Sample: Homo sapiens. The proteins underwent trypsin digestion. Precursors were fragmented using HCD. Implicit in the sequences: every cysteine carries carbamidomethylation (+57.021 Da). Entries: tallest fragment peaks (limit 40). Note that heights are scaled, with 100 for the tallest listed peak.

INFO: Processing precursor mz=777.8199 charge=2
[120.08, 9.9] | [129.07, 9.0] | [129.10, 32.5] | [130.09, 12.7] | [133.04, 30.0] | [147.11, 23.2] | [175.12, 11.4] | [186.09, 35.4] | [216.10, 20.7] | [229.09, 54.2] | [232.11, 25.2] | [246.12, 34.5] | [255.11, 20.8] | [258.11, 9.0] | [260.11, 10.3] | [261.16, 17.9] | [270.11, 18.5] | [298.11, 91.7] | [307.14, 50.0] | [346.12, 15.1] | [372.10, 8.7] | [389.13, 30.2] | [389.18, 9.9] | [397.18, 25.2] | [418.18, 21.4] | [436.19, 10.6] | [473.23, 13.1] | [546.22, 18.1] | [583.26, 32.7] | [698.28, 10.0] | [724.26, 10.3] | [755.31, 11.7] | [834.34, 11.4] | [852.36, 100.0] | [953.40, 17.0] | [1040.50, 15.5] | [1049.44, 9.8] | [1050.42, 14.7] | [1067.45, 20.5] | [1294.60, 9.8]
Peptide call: [+43.0058]-GQCVNTPGDFECK - 99%
Formula: C62H95N19O24S2
Explained intensity: 63%
From protein: Fibrillin-1 (FBN1, P35555)
Residues: 1084-1096
Observed mass: 1553.625 Da
Order not shown by the fragments: G1-Q2, N5-T6
Peaks accounted for:
120.08 → imm. F
129.10 → y1-H2O
130.09 → y1-NH3
133.04 → imm. C(cam)
147.11 → y1
216.10 → internal NT
229.09 → b2
232.11 → internal CV-CO
260.11 → internal CV
270.11 → internal PGD
307.14 → y2
372.10 → b3-NH3
389.13 → b3
418.18 → y3-H2O
436.19 → y3
546.22 → internal PGDFE
583.26 → y4
698.28 → y5
755.31 → y6
834.34 → y7-H2O
852.36 → y7
1049.44 → y9-H2O
1050.42 → y9-NH3
1067.45 → y9